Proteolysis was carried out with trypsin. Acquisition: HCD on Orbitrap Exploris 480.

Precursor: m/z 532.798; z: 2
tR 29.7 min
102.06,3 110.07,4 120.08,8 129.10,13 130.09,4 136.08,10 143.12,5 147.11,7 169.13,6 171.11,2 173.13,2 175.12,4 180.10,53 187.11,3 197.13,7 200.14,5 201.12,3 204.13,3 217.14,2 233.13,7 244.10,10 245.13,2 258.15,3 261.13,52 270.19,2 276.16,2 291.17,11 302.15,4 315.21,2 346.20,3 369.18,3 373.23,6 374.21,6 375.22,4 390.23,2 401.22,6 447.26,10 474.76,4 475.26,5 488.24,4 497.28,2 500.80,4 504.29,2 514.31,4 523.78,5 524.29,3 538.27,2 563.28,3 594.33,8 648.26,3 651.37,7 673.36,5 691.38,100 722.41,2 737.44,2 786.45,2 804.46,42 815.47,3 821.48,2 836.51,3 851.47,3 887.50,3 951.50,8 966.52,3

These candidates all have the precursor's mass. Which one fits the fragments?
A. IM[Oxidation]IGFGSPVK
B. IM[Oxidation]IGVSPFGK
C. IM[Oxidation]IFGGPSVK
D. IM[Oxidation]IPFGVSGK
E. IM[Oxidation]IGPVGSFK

Chosen: D (IM[Oxidation]IPFGVSGK).

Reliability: 99%
Explained peaks: immonium F (120.08); y1-H2O (129.10); y1-NH3 (130.09); y1 (147.11); y2-NH3 (187.11); b2-CH4SO (197.13); y2 (204.13); a2 (233.13); int PF (245.13); b2 (261.13); y3 (291.17); int PFG (302.15); y7++ (346.20); b3 (374.21); y4 (390.23); int PFGV (401.22); y5 (447.26); parent-CH4SO++ (500.80); parent-NH3++ (524.29); y6 (594.33); y7-H2O (673.36); y7 (691.38); y8-H2O (786.45); y8 (804.46); y9-CH4SO (887.50); y9 (951.50)